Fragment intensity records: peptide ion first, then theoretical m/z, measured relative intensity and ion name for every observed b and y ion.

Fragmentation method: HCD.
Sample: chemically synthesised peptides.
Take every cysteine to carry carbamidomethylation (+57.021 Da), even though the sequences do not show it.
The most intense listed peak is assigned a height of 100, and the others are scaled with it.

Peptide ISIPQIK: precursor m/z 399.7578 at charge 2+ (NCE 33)
m/z: 147.113 Int.: 19 (y1)
m/z: 201.123 Int.: 2 (b2)
m/z: 243.158 Int.: 1 (y4^2+)
m/z: 260.197 Int.: 1 (y2)
m/z: 314.207 Int.: 8 (b3)
m/z: 343.216 Int.: 100 (y6^2+)
m/z: 388.255 Int.: 32 (y3)
m/z: 411.260 Int.: 71 (b4)
m/z: 539.319 Int.: 22 (b5)
m/z: 652.403 Int.: 1 (b6)
m/z: 685.424 Int.: 88 (y6)

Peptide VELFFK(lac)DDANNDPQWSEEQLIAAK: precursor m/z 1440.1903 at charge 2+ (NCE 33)
m/z: 147.113 Int.: 41 (y1)
m/z: 229.118 Int.: 65 (b2)
m/z: 289.187 Int.: 50 (y3)
m/z: 342.202 Int.: 100 (b3)
m/z: 402.271 Int.: 44 (y4)
m/z: 988.531 Int.: 58 (y9)
m/z: 1399.722 Int.: 79 (y12)

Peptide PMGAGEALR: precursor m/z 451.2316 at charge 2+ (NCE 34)
m/z: 175.119 Int.: 29 (y1)
m/z: 229.101 Int.: 8 (b2)
m/z: 286.122 Int.: 7 (b3)
m/z: 288.203 Int.: 2 (y2)
m/z: 357.159 Int.: 1 (b4)
m/z: 359.240 Int.: 9 (y3)
m/z: 488.283 Int.: 2 (y4)
m/z: 545.304 Int.: 12 (y5)
m/z: 614.260 Int.: 1 (b7)
m/z: 616.341 Int.: 9 (y6)
m/z: 673.363 Int.: 100 (y7)
m/z: 804.403 Int.: 73 (y8)

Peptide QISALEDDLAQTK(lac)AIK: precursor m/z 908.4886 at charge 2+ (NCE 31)
m/z: 147.113 Int.: 100 (y1)
m/z: 242.150 Int.: 57 (b2)
m/z: 260.197 Int.: 54 (y2)
m/z: 329.182 Int.: 46 (b3)
m/z: 331.234 Int.: 25 (y3)
m/z: 400.219 Int.: 52 (b4)
m/z: 530.306 Int.: 4 (y9^2+)
m/z: 531.350 Int.: 13 (y4)
m/z: 632.398 Int.: 19 (y5)
m/z: 652.341 Int.: 6 (y11^2+)
m/z: 757.373 Int.: 14 (b7)
m/z: 760.456 Int.: 7 (y6)
m/z: 787.917 Int.: 5 (y14^2+)
m/z: 831.493 Int.: 12 (y7)
m/z: 844.459 Int.: 4 (y15^2+)
m/z: 872.400 Int.: 11 (b8)
m/z: 944.578 Int.: 11 (y8)
m/z: 1056.521 Int.: 4 (b10)
m/z: 1059.604 Int.: 9 (y9)
m/z: 1174.631 Int.: 20 (y10)
m/z: 1184.579 Int.: 3 (b11)
m/z: 1303.674 Int.: 37 (y11)
m/z: 1416.758 Int.: 14 (y12)
m/z: 1487.795 Int.: 6 (y13)
m/z: 1574.827 Int.: 20 (y14)

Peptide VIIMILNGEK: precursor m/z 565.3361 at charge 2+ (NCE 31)
m/z: 147.113 Int.: 16 (y1)
m/z: 213.160 Int.: 100 (b2)
m/z: 276.155 Int.: 2 (y2)
m/z: 326.244 Int.: 23 (b3)
m/z: 333.177 Int.: 7 (y3)
m/z: 447.220 Int.: 27 (y4)
m/z: 457.284 Int.: 5 (b4)
m/z: 459.260 Int.: 3 (y8^2+)
m/z: 560.304 Int.: 33 (y5)
m/z: 570.368 Int.: 1 (b5)
m/z: 673.388 Int.: 48 (y6)
m/z: 804.428 Int.: 74 (y7)
m/z: 854.517 Int.: 1 (b8)
m/z: 917.512 Int.: 96 (y8)
m/z: 983.559 Int.: 1 (b9)
m/z: 1030.597 Int.: 6 (y9)

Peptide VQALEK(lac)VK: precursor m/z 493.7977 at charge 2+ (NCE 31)
m/z: 147.113 Int.: 26 (y1)
m/z: 228.134 Int.: 47 (b2)
m/z: 246.181 Int.: 8 (y2)
m/z: 299.171 Int.: 12 (b3)
m/z: 344.716 Int.: 2 (y5^2+)
m/z: 444.263 Int.: 3 (y7^2+)
m/z: 446.297 Int.: 15 (y3)
m/z: 541.298 Int.: 1 (b5)
m/z: 575.340 Int.: 18 (y4)
m/z: 688.424 Int.: 23 (y5)
m/z: 741.414 Int.: 1 (b6)
m/z: 759.461 Int.: 100 (y6)
m/z: 840.483 Int.: 1 (b7)
m/z: 887.520 Int.: 3 (y7)

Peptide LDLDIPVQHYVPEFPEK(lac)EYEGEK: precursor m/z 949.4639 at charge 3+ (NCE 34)
m/z: 147.113 Int.: 39 (y1)
m/z: 229.118 Int.: 100 (b2)
m/z: 276.155 Int.: 11 (y2)
m/z: 333.177 Int.: 16 (y3)
m/z: 342.202 Int.: 24 (b3)
m/z: 457.229 Int.: 84 (b4)
m/z: 462.219 Int.: 12 (y4)
m/z: 590.772 Int.: 30 (y9^2+)
m/z: 664.306 Int.: 13 (y10^2+)
m/z: 754.325 Int.: 21 (y6)
m/z: 954.441 Int.: 33 (y7)
m/z: 1083.484 Int.: 19 (y8)
m/z: 1139.039 Int.: 25 (y18^2+)
m/z: 1180.537 Int.: 87 (y9)
m/z: 1194.615 Int.: 19 (b10)
m/z: 1293.684 Int.: 24 (b11)
m/z: 1327.605 Int.: 24 (y10)
m/z: 1553.701 Int.: 67 (y12)
m/z: 1652.769 Int.: 15 (y13)